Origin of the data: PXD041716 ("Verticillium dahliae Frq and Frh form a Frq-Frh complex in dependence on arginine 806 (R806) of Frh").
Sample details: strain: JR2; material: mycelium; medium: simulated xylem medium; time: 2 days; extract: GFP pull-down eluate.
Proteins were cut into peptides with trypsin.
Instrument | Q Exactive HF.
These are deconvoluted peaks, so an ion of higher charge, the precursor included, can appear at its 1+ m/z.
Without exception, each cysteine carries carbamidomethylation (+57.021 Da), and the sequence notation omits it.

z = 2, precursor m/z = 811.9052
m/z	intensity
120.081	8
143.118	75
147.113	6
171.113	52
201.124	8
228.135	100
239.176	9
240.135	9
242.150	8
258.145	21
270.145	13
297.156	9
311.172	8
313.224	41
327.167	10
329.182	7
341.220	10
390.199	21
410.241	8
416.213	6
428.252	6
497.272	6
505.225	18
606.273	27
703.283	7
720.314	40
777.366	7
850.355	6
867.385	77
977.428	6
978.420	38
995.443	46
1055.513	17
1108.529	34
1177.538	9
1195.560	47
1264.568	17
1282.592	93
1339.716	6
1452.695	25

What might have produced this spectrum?
AVGLSSLQFNTDNEK [0.99]

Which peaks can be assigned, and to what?
120.08 = imm. F, 143.12 = a2, 147.11 = y1, 171.11 = b2, 201.12 = LS internal, 228.14 = b3, 242.15 = LQ internal, 258.15 = y2-H2O, 311.17 = SLQ-H2O internal, 313.22 = a4, 329.18 = SLQ internal, 341.22 = b4, 390.20 = y3, 410.24 = b5-H2O, 416.21 = SSLQ internal, 428.25 = b5, 497.27 = b6-H2O, 505.23 = y4, 606.27 = y5, 703.28 = y6-NH3, 720.31 = y6, 850.36 = y7-NH3, 867.39 = y7, 977.43 = y8-H2O, 978.42 = y8-NH3, 995.44 = y8, 1108.53 = y9, 1195.56 = y10, 1282.59 = y11, 1452.70 = y13

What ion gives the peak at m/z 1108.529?
m/z 1108.529 is labelled y9, which refers to the last 9 residues (LQFNTDNEK), charge 1+.

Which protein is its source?
ATP-dependent RNA helicase DOB1 (BJF96_g3877, A0AA44WN79), residues 445 to 459; number of other genes with the same peptide: 1.

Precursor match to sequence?
The calculated m/z is 811.9047, so the error is +0.7 ppm.